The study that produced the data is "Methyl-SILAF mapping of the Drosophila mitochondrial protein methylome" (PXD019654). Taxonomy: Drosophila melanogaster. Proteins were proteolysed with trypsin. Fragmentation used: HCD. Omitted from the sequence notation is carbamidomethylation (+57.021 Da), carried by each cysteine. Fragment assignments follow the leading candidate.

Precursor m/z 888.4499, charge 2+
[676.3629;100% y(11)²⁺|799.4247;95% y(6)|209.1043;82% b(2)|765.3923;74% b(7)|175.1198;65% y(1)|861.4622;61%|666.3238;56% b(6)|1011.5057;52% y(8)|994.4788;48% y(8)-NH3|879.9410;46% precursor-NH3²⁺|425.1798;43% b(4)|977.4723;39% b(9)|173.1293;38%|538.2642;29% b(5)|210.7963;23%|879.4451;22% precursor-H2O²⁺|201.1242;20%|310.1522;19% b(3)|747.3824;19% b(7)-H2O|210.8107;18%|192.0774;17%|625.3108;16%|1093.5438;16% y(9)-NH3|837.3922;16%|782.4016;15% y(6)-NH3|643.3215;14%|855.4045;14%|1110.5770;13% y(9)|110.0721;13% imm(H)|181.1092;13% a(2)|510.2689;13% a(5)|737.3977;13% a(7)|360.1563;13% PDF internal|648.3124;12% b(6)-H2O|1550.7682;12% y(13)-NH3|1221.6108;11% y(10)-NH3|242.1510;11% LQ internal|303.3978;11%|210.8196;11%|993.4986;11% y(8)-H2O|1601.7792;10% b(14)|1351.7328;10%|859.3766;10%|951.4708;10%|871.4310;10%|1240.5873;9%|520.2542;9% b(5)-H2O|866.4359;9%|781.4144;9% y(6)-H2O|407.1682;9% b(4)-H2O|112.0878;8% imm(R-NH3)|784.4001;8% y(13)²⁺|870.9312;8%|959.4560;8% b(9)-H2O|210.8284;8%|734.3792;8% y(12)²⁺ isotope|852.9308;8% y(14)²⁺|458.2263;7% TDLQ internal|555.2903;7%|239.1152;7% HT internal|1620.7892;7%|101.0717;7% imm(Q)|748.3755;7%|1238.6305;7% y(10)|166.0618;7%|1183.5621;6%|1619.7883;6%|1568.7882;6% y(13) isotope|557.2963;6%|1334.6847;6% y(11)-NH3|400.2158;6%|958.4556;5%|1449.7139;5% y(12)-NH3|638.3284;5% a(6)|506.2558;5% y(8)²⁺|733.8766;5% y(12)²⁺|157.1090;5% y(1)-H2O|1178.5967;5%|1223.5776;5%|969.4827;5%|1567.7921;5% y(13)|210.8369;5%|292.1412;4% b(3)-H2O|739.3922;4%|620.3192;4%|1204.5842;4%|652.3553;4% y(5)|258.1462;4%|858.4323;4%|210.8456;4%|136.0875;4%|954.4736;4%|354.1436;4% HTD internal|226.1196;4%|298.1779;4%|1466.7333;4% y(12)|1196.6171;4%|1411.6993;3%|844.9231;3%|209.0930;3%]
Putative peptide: AHTDLQVPDFSAYRR (confidence 0.99)
Molecular formula: C78H118N24O24
Intensity explained: 71%
Backbone bonds with an ion: 10 of 14
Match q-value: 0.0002